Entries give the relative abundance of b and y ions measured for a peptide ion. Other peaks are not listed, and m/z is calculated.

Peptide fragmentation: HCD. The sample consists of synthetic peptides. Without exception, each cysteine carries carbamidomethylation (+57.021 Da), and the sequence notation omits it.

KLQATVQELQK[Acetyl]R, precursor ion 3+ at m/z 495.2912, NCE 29
175.119 15 y1
237.145 2 y3^2
242.186 3 b2
271.668 3 b5^2
293.687 14 y4^2
345.224 29 y2
370.245 9 b3
385.232 2 b7^2
422.238 5 y6^2
441.282 10 b4
449.753 3 b8^2
473.283 100 y3
542.330 44 b5
586.367 77 y4
641.398 54 b6
715.410 93 y5
769.457 19 b7
843.468 26 y6
898.499 34 b8

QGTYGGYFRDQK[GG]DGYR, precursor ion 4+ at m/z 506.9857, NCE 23
186.087 1 b2
376.688 2 y5^2
395.204 5 y3
433.546 2 y9^3
440.717 3 y6^2
487.901 7 y10^3
498.231 27 y7^2
505.904 2 b12^3
506.908 13 y11^3
507.220 100 b5
510.231 10 y4
525.915 43 y12^3
544.246 2 b13^3
564.241 5 b6
573.254 2 b10^2
576.281 4 y8^2
580.269 17 y13^3
613.952 4 y14^3
632.959 3 y15^3
637.283 2 b11^2
649.815 12 y9^2
731.347 3 y10^2
759.858 4 y11^2
788.369 5 y12^2

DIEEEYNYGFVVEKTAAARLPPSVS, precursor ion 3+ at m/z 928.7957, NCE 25
106.050 5 y1
205.118 10 y2
229.118 88 b2
358.161 58 b3
389.203 10 y4
486.256 55 y5
487.203 32 b4
599.340 15 y6
616.246 27 b5
663.872 10 y13^2
713.407 15 y14^2
755.441 8 y7
762.941 12 y15^2
779.309 8 b6
826.478 15 y8
836.475 8 y16^2
864.986 45 y17^2
897.515 25 y9
946.517 43 y18^2
968.552 12 y10
1003.539 73 y19^2
1056.416 8 b8
1069.600 12 y11
1085.071 92 y20^2
1093.524 5 b19^2
1149.592 77 y21^2
1150.066 100 b20^2
1214.113 58 y22^2
1278.635 50 y23^2
1290.635 5 b23^2

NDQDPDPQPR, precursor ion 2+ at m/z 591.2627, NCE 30
175.119 8 y1
230.077 21 b2
272.172 23 y2
355.185 9 y6^2
358.136 12 b3
473.163 17 b4
497.283 100 y4
612.310 7 y5
709.363 91 y6
824.390 32 y7
952.448 15 y8

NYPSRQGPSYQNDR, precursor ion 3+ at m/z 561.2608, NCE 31
175.119 4 y1
278.114 3 b2
404.189 1 y3
532.247 2 y4
654.308 6 y11^2
695.311 2 y5
702.834 100 y12^2
782.343 1 y6
784.366 1 y13^2

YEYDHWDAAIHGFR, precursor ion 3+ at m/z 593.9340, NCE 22
175.119 3 y1
258.638 54 y4^2
293.113 57 b2
315.180 18 y5^2
322.187 3 y2
350.698 9 y6^2
379.209 38 y3
386.217 78 y7^2
443.730 4 y8^2
447.674 1 b6^2
456.177 3 b3
505.188 4 b7^2
516.268 63 y4
536.770 17 y9^2
540.707 9 b8^2
571.203 6 b4
576.225 15 b9^2
605.299 39 y10^2
629.352 14 y5
632.767 4 b10^2
662.813 24 y11^2
700.389 5 y6
701.297 21 b11^2
708.262 5 b5
729.807 3 b12^2
744.344 100 y12^2
771.426 4 y7
808.866 21 y13^2
886.453 3 y8
894.342 2 b6
1009.369 19 b7
1072.532 2 y9
1080.406 3 b8
1151.443 22 b9
1264.527 12 b10